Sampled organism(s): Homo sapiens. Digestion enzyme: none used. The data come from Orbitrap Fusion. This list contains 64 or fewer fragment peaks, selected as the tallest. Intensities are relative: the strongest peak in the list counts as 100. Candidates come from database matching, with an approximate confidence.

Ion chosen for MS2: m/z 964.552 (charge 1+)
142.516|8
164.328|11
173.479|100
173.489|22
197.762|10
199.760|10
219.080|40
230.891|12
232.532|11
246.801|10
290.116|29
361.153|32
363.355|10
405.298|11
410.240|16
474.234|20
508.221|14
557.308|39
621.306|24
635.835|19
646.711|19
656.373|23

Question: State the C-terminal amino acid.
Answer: That is leucine or isoleucine (L/I).

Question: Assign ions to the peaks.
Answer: 219.080 b2, 290.116 b3, 361.153 b4, 474.234 b5, 621.306 b6, 410.240 b5-CH4SO, 557.308 b6-CH4SO, 656.373 b7-CH4SO

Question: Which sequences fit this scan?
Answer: M[+15.9949]AAALFVLL, probability 99%

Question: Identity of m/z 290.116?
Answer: m/z 290.116 is due to b3, that is, the first 3 residues (MAA), charge 1+.